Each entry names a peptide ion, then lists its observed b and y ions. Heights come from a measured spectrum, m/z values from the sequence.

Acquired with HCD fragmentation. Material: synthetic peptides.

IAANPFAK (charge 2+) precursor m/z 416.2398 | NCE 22
147.113 0.020 [y1]
185.128 0.430 [b2]
218.150 0.020 [y2]
256.166 0.040 [b3]
359.698 0.020 [y7++]
370.208 0.020 [b4]
462.271 0.140 [y4]
576.314 0.100 [y5]
647.351 1.000 [y6]
718.388 0.800 [y7]

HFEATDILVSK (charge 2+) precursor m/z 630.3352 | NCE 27
147.113 0.150 [y1]
234.145 0.740 [y2]
285.135 1.000 [b2]
333.213 0.270 [y3]
407.690 0.080 [b7++]
414.177 0.140 [b3]
446.297 0.120 [y4]
464.232 0.150 [b8++]
485.214 0.080 [b4]
513.766 0.050 [b9++]
557.282 0.040 [b10++]
559.381 0.200 [y5]
561.806 0.030 [y10++]
586.262 0.030 [b5]
674.408 0.040 [y6]
701.289 0.310 [b6]
775.456 0.100 [y7]
814.373 0.430 [b7]
846.493 0.240 [y8]
927.457 0.510 [b8]
975.536 0.950 [y9]
1026.526 0.340 [b9]
1113.557 0.080 [b10]
1122.604 0.580 [y10]

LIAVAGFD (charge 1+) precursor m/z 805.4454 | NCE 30
227.175 0.240 [b2]
281.113 0.150 [y2]
298.213 1.000 [b3]
338.135 0.130 [y3]
397.281 0.540 [b4]
409.172 0.320 [y4]
468.318 0.380 [b5]
508.240 0.340 [y5]
525.340 0.260 [b6]
579.277 0.250 [y6]
672.408 0.290 [b7]

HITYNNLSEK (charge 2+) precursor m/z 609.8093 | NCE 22
147.113 0.050 [y1]
251.150 0.630 [b2]
276.155 0.020 [y2]
352.198 0.020 [b3]
363.187 0.080 [y3]
428.719 0.010 [b7++]
629.304 0.020 [b5]
704.357 0.020 [y6]
856.431 0.030 [b7]
867.421 0.080 [y7]
943.463 0.050 [b8]
968.468 1.000 [y8]
1072.506 0.070 [b9]
1081.552 0.190 [y9]

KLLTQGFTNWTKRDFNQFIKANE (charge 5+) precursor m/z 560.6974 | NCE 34
148.060 0.812 [y1]
242.186 0.623 [b2]
262.103 0.340 [y2]
292.692 0.057 [b5++]
321.203 0.057 [b6++]
333.140 0.132 [y3]
355.270 1.000 [b3]
361.198 0.019 [y6++]
456.318 0.566 [b4]
461.235 0.547 [y4]
574.320 0.434 [y5]
584.377 0.038 [b5]
599.641 0.057 [y14+++]
613.296 0.019 [y10++]
637.655 0.094 [y15+++]
641.398 0.132 [b6]
651.011 0.057 [b16+++]
671.338 0.396 [y16+++]
691.347 0.076 [y11++]
720.360 0.226 [y17+++]
721.388 0.226 [y6]
739.368 0.699 [y18+++]
755.394 0.076 [y12++]
805.918 0.170 [y13++]
849.446 0.038 [y7]
898.958 0.113 [y14++]
955.979 0.076 [y15++]
963.489 0.038 [y8]
1006.503 0.057 [y16++]

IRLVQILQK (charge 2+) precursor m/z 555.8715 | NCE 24
147.113 0.460 [y1]
275.171 0.370 [y2]
362.247 0.170 [b6++]
388.255 0.240 [y3]
418.789 0.150 [b7++]
482.345 0.080 [b4]
482.819 0.090 [b8++]
501.340 0.070 [y4]
610.404 0.260 [b5]
629.398 0.070 [y5]
723.488 0.730 [b6]
836.572 1.000 [b7]
841.551 0.110 [y7]
964.630 0.840 [b8]

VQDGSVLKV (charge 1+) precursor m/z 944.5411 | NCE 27
228.134 0.250 [b2]
246.181 0.280 [y2]
343.161 0.110 [b3]
359.265 0.380 [y3]
400.183 0.080 [b4]
458.334 0.280 [y4]
487.215 0.320 [b5]
545.366 0.130 [y5]
586.283 0.870 [b6]
602.387 1.000 [y6]
699.367 0.930 [b7]
717.414 0.440 [y7]
827.462 0.540 [b8]
845.473 0.360 [y8]

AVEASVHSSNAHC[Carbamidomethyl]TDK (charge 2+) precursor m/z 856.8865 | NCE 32
171.113 0.520 [b2]
300.155 0.290 [b3]
363.187 0.190 [y3]
523.218 0.420 [y4]
578.744 0.490 [y10++]
595.781 0.240 [b12++]
660.277 0.290 [y5]
707.312 0.270 [y13++]
731.314 0.220 [y6]
771.834 0.250 [y14++]
783.834 0.310 [b15++]
932.389 0.250 [y8]
1019.421 0.830 [y9]
1053.496 0.280 [b11]
1156.480 1.000 [y10]
1255.548 0.220 [y11]
1342.580 0.360 [y12]

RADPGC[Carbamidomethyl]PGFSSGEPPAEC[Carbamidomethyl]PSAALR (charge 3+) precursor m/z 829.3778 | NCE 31
175.119 0.040 [y1]
307.685 0.010 [y6++]
329.142 0.010 [b6++]
343.172 0.340 [b3]
387.700 0.010 [y7++]
406.179 0.020 [b8++]
497.247 0.020 [b5]
523.230 0.020 [b10++]
536.266 0.160 [y10++]
584.793 1.000 [y11++]
614.362 0.160 [y6]
657.277 0.230 [b6]
774.393 0.120 [y7]
811.352 0.080 [b8]
903.435 0.070 [y8]
958.420 0.060 [b9]
974.472 0.070 [y9]
1045.452 0.030 [b10]
1071.525 0.200 [y10]
1132.484 0.020 [b11]
1168.578 0.340 [y11]
1189.505 0.040 [b12]
1297.620 0.010 [y12]
1318.548 0.310 [b13]
1354.642 0.020 [y13]

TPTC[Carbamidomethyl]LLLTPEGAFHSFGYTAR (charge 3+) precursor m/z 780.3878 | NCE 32
175.119 0.107 [y1]
199.108 0.322 [b2]
246.156 0.024 [y2]
300.155 0.119 [b3]
347.204 0.024 [y3]
460.186 0.143 [b4]
469.728 0.155 [y8++]
510.267 0.024 [y4]
543.262 0.024 [y9++]
567.289 0.202 [y5]
573.270 0.143 [b5]
578.780 0.024 [y10++]
607.291 0.143 [y11++]
671.812 0.036 [y12++]
686.354 0.143 [b6]
714.357 0.274 [y6]
720.339 1.000 [y13++]
770.863 0.464 [y14++]
799.438 0.071 [b7]
801.389 0.548 [y7]
827.405 0.179 [y15++]
883.947 0.143 [y16++]
900.486 0.036 [b8]
938.448 0.345 [y8]
940.489 0.131 [y17++]
1085.516 0.190 [y9]
1119.554 0.060 [y20++]
1213.575 0.107 [y11]
1439.670 0.322 [y13]
1540.718 0.071 [y14]